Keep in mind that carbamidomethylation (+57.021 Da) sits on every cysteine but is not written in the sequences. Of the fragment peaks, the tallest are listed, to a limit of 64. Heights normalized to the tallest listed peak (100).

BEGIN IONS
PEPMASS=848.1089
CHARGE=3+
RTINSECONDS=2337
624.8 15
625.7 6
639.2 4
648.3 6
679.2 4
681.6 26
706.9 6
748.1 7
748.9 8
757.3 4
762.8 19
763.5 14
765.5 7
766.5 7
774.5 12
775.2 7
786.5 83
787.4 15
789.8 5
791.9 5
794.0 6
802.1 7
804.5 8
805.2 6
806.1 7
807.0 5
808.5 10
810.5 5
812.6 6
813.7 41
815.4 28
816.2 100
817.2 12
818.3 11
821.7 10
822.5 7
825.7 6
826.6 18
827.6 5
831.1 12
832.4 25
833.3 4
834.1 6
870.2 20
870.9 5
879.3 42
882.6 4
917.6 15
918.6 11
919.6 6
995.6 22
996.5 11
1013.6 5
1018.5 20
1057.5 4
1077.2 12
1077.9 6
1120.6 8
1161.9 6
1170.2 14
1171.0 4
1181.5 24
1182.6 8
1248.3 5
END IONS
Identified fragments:
- y(8), 786.5
- y(9), 917.6
- y(10), 1018.5
- y(15)++, 774.5
- y(16)++, 831.1
- y(23)+++, 816.2
- b(8), 882.6
- b(9), 995.6
- b(12)++, 624.8
- b(13)++, 681.6
- b(15)++, 813.7
- b(16)++, 879.3
- b(21)++, 1120.6
- b(22)++, 1170.2
- b(15)-H2O++, 804.5
- b(16)-H2O++, 870.2
- y(8) 13C, 787.4
- y(9) 13C, 918.6
- b(9) 13C, 996.5
Likeliest peptide: PGHVNYDVIPGVIYTMPEVASVGK - 90%
Molecular formula: C116H180N28O34S | Monoisotopic mass: 2541.2937 Da | Matched intensity: 56% | Order taken from the database: G2-V8, P10-V12, P17-S21, G23-K24

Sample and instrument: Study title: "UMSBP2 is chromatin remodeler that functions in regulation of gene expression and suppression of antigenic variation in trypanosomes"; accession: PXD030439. The sample was sourced from Trypanosoma brucei. Cell lysate passed over TbUMSBP2 affinity column; high-salt eluates separated by SDS-PAGE, bands excised and trypsin-digested; peptides analysed by LC-MS/MS on LTQ Orbitrap. Experimental condition: material: cell lysate; treatment: affinity pull-down with TbUMSBP2 bait; extract: high-salt eluate, SDS-PAGE gel band, tryptic digest. Cleaved with trypsin. MS/MS on LTQ Orbitrap, fragmentation by CID. The fragment scans are low resolution (about ±0.5 m/z).